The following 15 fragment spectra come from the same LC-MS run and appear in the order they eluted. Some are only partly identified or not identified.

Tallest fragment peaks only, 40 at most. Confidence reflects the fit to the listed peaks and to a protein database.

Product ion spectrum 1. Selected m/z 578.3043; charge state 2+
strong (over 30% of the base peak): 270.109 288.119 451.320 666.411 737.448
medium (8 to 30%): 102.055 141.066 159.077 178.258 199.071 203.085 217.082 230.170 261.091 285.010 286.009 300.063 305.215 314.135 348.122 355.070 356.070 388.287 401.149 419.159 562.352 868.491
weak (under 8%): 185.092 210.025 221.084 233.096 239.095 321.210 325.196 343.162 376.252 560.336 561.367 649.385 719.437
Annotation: 102.06 = imm. E | 141.07 = b2-H2O | 159.08 = b2 | 199.07 = internal-SE-H2O | 203.09 = internal-MA | 217.08 = internal-SE | 233.10 = internal-EM-CO | 261.09 = internal-EM | 270.11 = b3-H2O | 288.12 = b3 | 305.22 = whole tag | 348.12 = internal-SEM | 401.15 = b4-H2O | 419.16 = b4 | 451.32 = y1 | 561.37 = y2-H2O | 562.35 = y2-NH3 | 649.39 = y3-NH3 | 666.41 = y3 | 719.44 = y4-H2O | 737.45 = y4 | 868.49 = y5
Peptide matches: {"ASEMASQK(tmtpro)": "99%"}
Bonds covered: 5 of 7
Order taken from the database: A1-S2, S6-Q7

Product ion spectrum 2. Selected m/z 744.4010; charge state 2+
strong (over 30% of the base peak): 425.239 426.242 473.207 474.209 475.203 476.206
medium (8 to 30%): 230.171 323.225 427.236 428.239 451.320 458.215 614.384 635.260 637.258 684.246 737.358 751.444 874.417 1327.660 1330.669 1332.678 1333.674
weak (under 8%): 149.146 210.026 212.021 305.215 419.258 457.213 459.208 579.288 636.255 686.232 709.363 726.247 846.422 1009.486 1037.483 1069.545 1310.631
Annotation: 305.22 = whole tag | 419.26 = b1 | 451.32 = y1 | 579.29 = b2 | 614.38 = y2 | 709.36 = a4 | 737.36 = b4 | 751.44 = y3 | 846.42 = a5 | 874.42 = b5 | 1009.49 = a6 | 1037.48 = b6 | 1069.55 = y6
Peptide matches: {"(tmtpro)-NC(cam)GTHYK(tmtpro)": "65%", "something unlisted": "35%"}

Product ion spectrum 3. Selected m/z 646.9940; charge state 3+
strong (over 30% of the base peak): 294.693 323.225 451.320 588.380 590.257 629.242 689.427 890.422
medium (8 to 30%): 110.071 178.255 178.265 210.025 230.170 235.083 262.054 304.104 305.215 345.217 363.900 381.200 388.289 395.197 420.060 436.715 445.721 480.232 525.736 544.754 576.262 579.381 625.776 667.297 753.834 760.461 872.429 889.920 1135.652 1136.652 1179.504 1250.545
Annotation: 110.07 = imm. H | 294.69 = y2^2 | 305.22 = whole tag | 345.22 = y3^2 | 395.20 = b4^2 | 436.72 = b5-H2O^2 | 445.72 = b5^2 | 451.32 = y1 | 525.74 = b6^2 | 588.38 = y2 | 590.26 = b7^2 | 625.78 = b8^2 | 667.30 = b9-H2O^2 | 689.43 = y3 | 760.46 = y4 | 872.43 = b5-H2O | 1179.50 = b7 | 1250.55 = b8
Peptide matches: {"(tmtpro)-HN(-nh3)SYTC(cam)EATHK(tmtpro)": "70%", "something unlisted": "30%"}

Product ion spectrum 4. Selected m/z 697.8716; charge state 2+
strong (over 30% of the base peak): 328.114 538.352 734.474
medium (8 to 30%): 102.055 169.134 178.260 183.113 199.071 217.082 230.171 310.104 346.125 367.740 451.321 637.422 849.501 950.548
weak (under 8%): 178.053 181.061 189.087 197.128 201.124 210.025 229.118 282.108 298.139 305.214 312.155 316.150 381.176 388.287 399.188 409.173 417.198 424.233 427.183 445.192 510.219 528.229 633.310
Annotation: 102.06 = a1 | 169.13 = internal-PV-CO | 183.11 = internal-VT-H2O | 189.09 = a2 | 197.13 = internal-PV | 199.07 = b2-H2O | 201.12 = internal-VT | 217.08 = b2 | 229.12 = internal-EV | 298.14 = internal-SEV-H2O | 305.21 = whole tag | 312.16 = internal-DPV | 316.15 = internal-SEV | 328.11 = b3-H2O | 346.13 = b3 | 399.19 = internal-DPVS | 417.20 = a4 | 427.18 = b4-H2O | 445.19 = b4 | 451.32 = y1 | 528.23 = b5-H2O | 538.35 = y2 | 637.42 = y3 | 734.47 = y4 | 849.50 = y5 | 950.55 = y6
Peptide matches: {"ESEVTDPVSK(tmtpro)": "99%"}
Bonds covered: 8 of 9
Order taken from the database: E1-S2

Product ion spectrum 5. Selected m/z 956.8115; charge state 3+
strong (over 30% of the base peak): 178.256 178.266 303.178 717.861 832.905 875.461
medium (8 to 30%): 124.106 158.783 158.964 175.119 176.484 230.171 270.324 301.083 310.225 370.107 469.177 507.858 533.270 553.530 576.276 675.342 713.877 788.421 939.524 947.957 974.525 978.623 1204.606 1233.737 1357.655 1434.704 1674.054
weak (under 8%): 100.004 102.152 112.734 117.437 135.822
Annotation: 175.12 = y1 | 303.18 = y2 | 576.28 = y5 | 675.34 = y6 | 717.86 = b10^2 | 788.42 = y7 | 832.91 = b12^2 | 875.46 = y8 | 947.96 = b14^2 | 974.53 = y9 | 1204.61 = y11 | 1434.70 = b10
Peptide matches: {"(tmtpro)-RQEVSGTEQDTETEVSLVSGQ(deam)QR": "80%", "(tmtpro)-RQEVSGTEQDTETEVSLVSGQQ(deam)R": "10%", "something unlisted": "10%"}
Localization is not certain.

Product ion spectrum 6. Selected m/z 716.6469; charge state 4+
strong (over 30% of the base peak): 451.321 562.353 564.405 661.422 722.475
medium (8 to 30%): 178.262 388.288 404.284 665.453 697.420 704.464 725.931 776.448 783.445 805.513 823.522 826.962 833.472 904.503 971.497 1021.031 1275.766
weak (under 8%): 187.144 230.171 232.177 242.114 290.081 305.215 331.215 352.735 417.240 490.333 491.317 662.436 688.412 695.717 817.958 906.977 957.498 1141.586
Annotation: 290.08 = internal-C(cam)E | 305.22 = whole tag | 352.74 = y4-H2O^2 | 404.28 = b1 | 451.32 = y1 | 490.33 = internal-GK(tmtpro) | 491.32 = b2 | 562.35 = b3 | 564.41 = y2 | 661.42 = b4 | 665.45 = y3 | 688.41 = b9-H2O^2 | 697.42 = b9^2 | 704.46 = y4-H2O | 722.48 = y4 | 725.93 = b10^2 | 776.45 = b5 | 783.45 = b11^2 | 805.51 = y5-H2O | 817.96 = b12-H2O^2 | 823.52 = y5 | 826.96 = b12^2 | 833.47 = b6 | 904.50 = b7 | 906.98 = b13^2 | 971.50 = b14^2 | 1021.03 = b15^2 | 1141.59 = b18-H2O^2
Peptide matches: {"(tmtpro)-VSAVN(deam)GAGK(tmtpro)GDSC(cam)EVTGTIK(tmtpro)": "99%"}
Bonds covered: 18 of 19
Order taken from the database: G8-K9

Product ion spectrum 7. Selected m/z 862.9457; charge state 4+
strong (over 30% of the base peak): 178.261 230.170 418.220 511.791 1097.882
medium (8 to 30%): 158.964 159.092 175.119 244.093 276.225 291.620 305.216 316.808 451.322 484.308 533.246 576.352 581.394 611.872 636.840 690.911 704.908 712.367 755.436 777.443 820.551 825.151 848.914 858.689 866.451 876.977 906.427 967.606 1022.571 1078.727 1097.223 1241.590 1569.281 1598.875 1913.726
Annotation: 159.09 = imm. W | 175.12 = y1 | 244.09 = internal-QD | 305.22 = whole tag | 418.22 = y3 | 484.31 = b3^2 | 511.79 = y6^2 | 533.25 = y4 | 576.35 = b5^2 | 611.87 = b6^2 | 704.91 = b7^2 | 712.37 = y10^2 | 755.44 = b8^2 | 820.55 = b2-H2O | 848.91 = y13^2 | 858.69 = prec-NH3^4 | 876.98 = b10^2 | 906.43 = y14^2 | 967.61 = b3 | 1022.57 = y6 | 1241.59 = y20^2
Peptide matches: {"(tmtpro)-K(tmtpro)TEPSAWTQDTGDTNAN(deam)GK(tmtpro)DWGR": "98%"}
Bonds covered: 12 of 22
Order taken from the database: K1-E3, P4-S5, T11-D13, T14-N17, G18-K19, W21-G22

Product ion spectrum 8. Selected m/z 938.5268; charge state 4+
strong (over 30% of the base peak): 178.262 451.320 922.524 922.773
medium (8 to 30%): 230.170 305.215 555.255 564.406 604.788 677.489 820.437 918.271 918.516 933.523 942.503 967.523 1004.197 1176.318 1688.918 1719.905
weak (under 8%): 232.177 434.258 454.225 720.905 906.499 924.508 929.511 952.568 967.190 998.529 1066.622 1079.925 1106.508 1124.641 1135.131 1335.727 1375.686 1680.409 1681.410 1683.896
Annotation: 305.22 = whole tag | 434.26 = b1 | 451.32 = y1 | 564.41 = y2 | 677.49 = y3 | 922.52 = prec-CH4SO^4 | 922.77 = prec-CH4SO^4 13C | 952.57 = b8^2 | 1066.62 = b10^2 | 1135.13 = b11^2 | 1335.73 = b15^2
Peptide matches: {"(tmtpro)-EK(tmtpro)SEFK(tmtpro)LELDDVTSNM(ox)EQIIK(tmtpro) with a sodium ion in place of a proton (+21.982 Da); the site is not settled": "40%", "something unlisted": "60%"}

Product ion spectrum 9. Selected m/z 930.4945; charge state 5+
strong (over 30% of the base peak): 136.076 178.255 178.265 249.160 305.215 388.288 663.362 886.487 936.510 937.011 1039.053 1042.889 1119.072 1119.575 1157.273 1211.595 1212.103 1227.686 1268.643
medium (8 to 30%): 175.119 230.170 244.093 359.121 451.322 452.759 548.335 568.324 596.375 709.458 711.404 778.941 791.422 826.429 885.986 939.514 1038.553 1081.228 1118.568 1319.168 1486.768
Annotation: 136.08 = imm. Y | 175.12 = y1 | 249.16 = a2 | 305.22 = whole tag | 359.12 = internal-DDQ | 663.36 = internal-K(tmtpro)DD | 709.46 = b3 | 711.40 = internal-YK(tmtpro)D | 791.42 = internal-K(tmtpro)DDQ | 826.43 = internal-YK(tmtpro)DD | 885.99 = y17^2 | 886.49 = y17^2 13C | 936.51 = y18^2 | 937.01 = y18^2 13C | 939.51 = b5 | 1038.55 = y20^2 | 1039.05 = y20^2 13C | 1118.57 = y21^2 | 1119.07 = y21^2 13C | 1119.58 = y21^2 13C2 | 1211.60 = y23^2 | 1227.69 = y12
Peptide matches: {"LYK(tmtpro)DDQLLDDGK(tmtpro)TLGEC(cam)GFTSQTARPQAPATVGLAFR": "90%"}
Bonds covered: 9 of 36
Order taken from the database: L1-K3, Q6-L14, G15-E16, G18-F19, S21-R25, P26-F36

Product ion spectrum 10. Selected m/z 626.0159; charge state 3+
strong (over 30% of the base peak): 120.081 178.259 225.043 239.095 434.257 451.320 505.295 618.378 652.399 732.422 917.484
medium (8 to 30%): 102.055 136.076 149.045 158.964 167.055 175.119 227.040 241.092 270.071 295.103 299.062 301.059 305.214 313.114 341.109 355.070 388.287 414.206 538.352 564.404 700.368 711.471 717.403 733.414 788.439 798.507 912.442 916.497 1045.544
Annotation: 102.06 = imm. E | 120.08 = imm. F | 175.12 = y1 | 305.21 = whole tag | 434.26 = b1 | 505.30 = b2 | 618.38 = b3 | 700.37 = y6-NH3 | 717.40 = y6 | 732.42 = b4 | 788.44 = y7 | 916.50 = y8 | 1045.54 = y9
Peptide matches: {"(tmtpro)-EAINVEQAFQT(-h2o)IAR": "85%", "something unlisted": "15%"}
Bonds covered: 9 of 13
Order taken from the database: F9-A13

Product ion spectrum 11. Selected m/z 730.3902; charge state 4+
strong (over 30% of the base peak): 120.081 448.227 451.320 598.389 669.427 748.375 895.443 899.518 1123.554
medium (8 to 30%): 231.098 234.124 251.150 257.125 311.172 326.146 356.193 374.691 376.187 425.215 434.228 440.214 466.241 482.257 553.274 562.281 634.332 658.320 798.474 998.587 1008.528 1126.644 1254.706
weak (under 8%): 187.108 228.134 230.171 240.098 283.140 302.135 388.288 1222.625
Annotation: 120.08 = imm. F | 228.13 = internal-VQ | 231.10 = internal-TE | 251.15 = b2 | 257.13 = internal-QQ | 283.14 = internal-PAN | 302.14 = internal-TEA | 356.19 = internal-VQQ | 374.69 = b8^2 | 376.19 = internal-FLD | 448.23 = b9^2 | 451.32 = y1 | 466.24 = b5 | 553.27 = b11-H2O^2 | 562.28 = b11^2 | 598.39 = y2 | 634.33 = b7 | 658.32 = internal-PANFLD | 669.43 = y3 | 748.38 = b8 | 798.47 = y4 | 895.44 = b9 | 899.52 = y5 | 998.59 = y6 | 1008.53 = b10 | 1123.55 = b11 | 1126.64 = y7 | 1222.63 = b12 | 1254.71 = y8
Peptide matches: {"LHGGTPANFLDVGGGATVQQVTEAFK(tmtpro)": "99%"}
Bonds covered: 16 of 25
Order taken from the database: L1-H2, G3-T5, P6-A7, G13-V18

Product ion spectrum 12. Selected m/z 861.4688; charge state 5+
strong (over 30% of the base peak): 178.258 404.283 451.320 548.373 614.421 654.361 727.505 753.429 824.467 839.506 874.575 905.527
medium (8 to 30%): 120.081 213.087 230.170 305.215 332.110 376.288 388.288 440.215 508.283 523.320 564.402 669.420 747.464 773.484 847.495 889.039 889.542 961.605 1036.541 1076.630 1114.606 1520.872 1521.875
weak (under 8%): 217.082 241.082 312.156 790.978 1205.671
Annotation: 120.08 = imm. F | 305.22 = whole tag | 312.16 = internal-PDV | 440.22 = internal-PDVQ | 451.32 = y1 | 523.32 = b2 | 548.37 = y2 | 654.36 = b3 | 753.43 = b4 | 824.47 = b5 | 847.50 = y5 | 1036.54 = b7
Peptide matches: {"(tmtpro)-FAMVAPDVQIEDGK(tmtpro)GTILISSEEGETEANNPK(tmtpro) with an M+1 precursor": "85%", "something unlisted": "15%"}
Bonds covered: 8 of 31
Order taken from the database: F1-A2, P6-D7, V8-E27, A28-N30

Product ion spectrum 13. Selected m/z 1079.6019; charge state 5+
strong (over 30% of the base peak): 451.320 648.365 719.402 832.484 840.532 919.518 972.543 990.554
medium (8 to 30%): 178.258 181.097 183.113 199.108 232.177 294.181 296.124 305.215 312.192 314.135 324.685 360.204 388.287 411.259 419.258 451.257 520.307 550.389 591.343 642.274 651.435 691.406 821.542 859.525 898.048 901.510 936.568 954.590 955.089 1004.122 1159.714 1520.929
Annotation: 181.10 = internal-PT-H2O | 199.11 = internal-PT | 294.18 = internal-PTI-H2O | 296.12 = internal-PSE-H2O | 305.22 = whole tag | 312.19 = internal-PTI | 314.14 = internal-PSE | 411.26 = internal-PTIV | 419.26 = b1 | 451.32 = y1 | 520.31 = b2 | 550.39 = y2 | 591.34 = b3 | 648.37 = b4 | 651.44 = y3 | 691.41 = a5 | 719.40 = b5 | 821.54 = y5 | 832.48 = b6 | 840.53 = y10^2 | 859.53 = internal-PTIK(tmtpro)D | 898.05 = y11^2 | 901.51 = b7-H2O | 919.52 = b7 | 936.57 = y6 | 954.59 = y12^2 | 955.09 = y12^2 13C | 972.54 = b8-H2O | 990.55 = b8 | 1004.12 = y13^2 | 1159.71 = y16^2
Peptide matches: {"(tmtpro)-NTAGAISAPSESTGTIIC(cam)K(tmtpro)DEYEAPTIVLDPTIK(tmtpro)DGLTVK(tmtpro) with an M+1 precursor": "90%"}
Bonds covered: 18 of 39
Order taken from the database: P9-A24, P25-I27, P31-K34, G36-L37

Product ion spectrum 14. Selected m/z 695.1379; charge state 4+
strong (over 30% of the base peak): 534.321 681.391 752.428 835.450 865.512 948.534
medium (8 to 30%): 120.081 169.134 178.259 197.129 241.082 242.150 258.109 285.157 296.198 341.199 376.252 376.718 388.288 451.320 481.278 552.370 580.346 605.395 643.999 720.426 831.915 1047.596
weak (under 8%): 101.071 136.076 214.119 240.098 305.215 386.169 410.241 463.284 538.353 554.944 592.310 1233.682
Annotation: 101.07 = imm. Q | 120.08 = imm. F | 169.13 = internal-PV-CO | 197.13 = internal-PV | 214.12 = internal-VN | 240.10 = internal-QE-H2O | 242.15 = internal-LQ | 258.11 = internal-QE | 285.16 = internal-VNA | 296.20 = internal-PVV | 305.22 = whole tag | 376.25 = b1 | 386.17 = internal-QEQ | 410.24 = internal-PVVN | 451.32 = y1 | 463.28 = b2 | 481.28 = internal-PVVNA | 534.32 = b3 | 552.37 = y2 | 580.35 = internal-PVVNAV | 605.40 = y3-H2O | 681.39 = b4 | 720.43 = y4 | 752.43 = b5 | 835.45 = y5 | 865.51 = b6 | 948.53 = y6 | 1047.60 = y7
Peptide matches: {"(tmtpro)-ASAFALQEQPVVNAVIDD(-h2o)ATK(tmtpro)": "35%", "(tmtpro)-ASAFALQEQPVVNAVIDDAT(-h2o)K(tmtpro)": "35%", "something unlisted": "30%"}
Localization is not certain.

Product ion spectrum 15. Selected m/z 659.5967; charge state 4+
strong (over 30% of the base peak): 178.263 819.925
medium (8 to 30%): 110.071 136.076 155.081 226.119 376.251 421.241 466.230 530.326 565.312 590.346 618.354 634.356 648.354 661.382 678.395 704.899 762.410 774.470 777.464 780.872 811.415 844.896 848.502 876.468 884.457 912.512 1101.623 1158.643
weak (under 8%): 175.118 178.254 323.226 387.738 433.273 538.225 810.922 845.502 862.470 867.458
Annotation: 136.08 = imm. Y | 175.12 = y1 | 433.27 = b1 | 565.31 = y5 | 618.35 = b3 | 678.40 = y6 | 777.46 = y7 | 848.50 = y8 | 884.46 = y16^2
Peptide matches: {"(tmtpro)-QGQYSPMAIEEQVAVIYAGVR with a sodium ion in place of a proton (+21.982 Da) (unlocalised)": "40%", "something unlisted": "60%"}

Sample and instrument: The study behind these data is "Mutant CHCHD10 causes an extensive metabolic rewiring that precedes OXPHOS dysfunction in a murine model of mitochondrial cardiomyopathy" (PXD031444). Sampled organism(s): Mus musculus. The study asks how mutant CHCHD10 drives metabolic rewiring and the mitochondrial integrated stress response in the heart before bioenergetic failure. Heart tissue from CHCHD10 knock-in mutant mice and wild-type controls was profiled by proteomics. Conditions of this sample: material: heart. Enzyme: trypsin. Data were collected with HCD fragmentation on Orbitrap Fusion Lumos.